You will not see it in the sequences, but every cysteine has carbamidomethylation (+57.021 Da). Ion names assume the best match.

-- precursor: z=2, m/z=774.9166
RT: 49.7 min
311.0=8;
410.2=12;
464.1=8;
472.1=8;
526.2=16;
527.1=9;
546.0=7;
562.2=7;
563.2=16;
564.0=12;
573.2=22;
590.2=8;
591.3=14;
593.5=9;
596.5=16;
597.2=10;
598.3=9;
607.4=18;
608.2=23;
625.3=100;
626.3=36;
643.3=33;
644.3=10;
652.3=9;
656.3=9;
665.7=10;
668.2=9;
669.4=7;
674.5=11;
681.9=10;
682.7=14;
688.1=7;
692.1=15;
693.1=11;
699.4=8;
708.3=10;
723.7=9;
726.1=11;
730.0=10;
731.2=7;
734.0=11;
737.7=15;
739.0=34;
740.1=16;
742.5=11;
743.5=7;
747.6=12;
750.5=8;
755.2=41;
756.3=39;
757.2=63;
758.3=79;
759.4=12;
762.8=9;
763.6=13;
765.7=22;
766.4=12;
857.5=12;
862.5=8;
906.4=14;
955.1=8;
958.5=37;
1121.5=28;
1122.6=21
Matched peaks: 758.3 y7, 958.5 y9, 643.3 y6, 1121.5 y10, 573.2 b6-H2O, 1122.6 y10 isotope, 563.2 a6, 906.4 b9, 591.3 b6, 857.5 y8, 410.2 b5-H2O, 759.4 y7 isotope, 644.3 y6 isotope
Best candidate: TVGGLYTVDPQTAVK (99%)
Modifications: none; Elemental formula: C69H113N17O23; Theoretical neutral mass: 1547.8195 Da; Precursor error: -0.6 ppm; Matched intensity: 28%; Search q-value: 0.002; Specificity: one end was not made by the enzyme; Order not fixed by the main ion series: T1-L5, P10-K15

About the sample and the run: Proteins were cut into peptides with trypsin. The experiment used CID for fragmentation. Fragment masses are of low resolution, good to about 0.5 m/z.